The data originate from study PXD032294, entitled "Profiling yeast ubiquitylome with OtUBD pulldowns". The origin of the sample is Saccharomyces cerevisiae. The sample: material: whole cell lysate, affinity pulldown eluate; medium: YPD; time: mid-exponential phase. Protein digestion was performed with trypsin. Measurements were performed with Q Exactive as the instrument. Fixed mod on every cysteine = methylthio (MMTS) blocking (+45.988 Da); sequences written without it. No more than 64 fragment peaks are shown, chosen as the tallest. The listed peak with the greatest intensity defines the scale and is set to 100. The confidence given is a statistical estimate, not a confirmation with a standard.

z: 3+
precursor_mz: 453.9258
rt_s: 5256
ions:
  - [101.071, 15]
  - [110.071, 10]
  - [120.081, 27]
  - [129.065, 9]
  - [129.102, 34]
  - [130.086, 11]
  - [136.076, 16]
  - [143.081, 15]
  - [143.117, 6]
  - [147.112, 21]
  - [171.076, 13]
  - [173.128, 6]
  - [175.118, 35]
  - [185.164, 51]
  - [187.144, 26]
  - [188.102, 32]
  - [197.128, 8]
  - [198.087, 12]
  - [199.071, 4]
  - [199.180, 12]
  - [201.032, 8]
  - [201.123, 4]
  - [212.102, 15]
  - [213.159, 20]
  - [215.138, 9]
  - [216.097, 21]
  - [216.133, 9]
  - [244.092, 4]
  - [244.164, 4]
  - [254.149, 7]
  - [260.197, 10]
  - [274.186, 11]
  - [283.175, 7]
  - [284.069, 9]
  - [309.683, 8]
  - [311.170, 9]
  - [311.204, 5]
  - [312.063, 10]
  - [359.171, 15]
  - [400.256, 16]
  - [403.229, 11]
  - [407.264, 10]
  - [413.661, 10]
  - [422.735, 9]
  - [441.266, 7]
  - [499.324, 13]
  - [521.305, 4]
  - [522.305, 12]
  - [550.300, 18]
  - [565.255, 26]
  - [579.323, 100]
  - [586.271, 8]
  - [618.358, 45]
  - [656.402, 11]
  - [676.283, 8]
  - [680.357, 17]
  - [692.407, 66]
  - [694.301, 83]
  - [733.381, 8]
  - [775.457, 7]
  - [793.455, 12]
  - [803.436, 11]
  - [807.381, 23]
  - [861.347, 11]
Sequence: SKLAVQDPNFLK (0.99)
PTMs: none; Elemental formula: C62H102N16O18; Theoretical neutral mass: 1358.7558 Da; Mass error: -0.2 ppm; Cleavages seen: 9 of 11; From protein: Squalene synthase ERG9 (ERG9, P29704); Residues the ladder does not order: S1-K2, L3-A4
Annotation: y1 (147.112), y2 (260.197), y3 (407.264), y4 (521.305), y5 (618.358), y5++ (309.683), y6 (733.381), b2 (216.133), b4 (400.256), b5 (499.324), y1-H2O (129.102), y1-NH3 (130.086), b3-H2O (311.204), imm Q (101.071), imm F (120.081)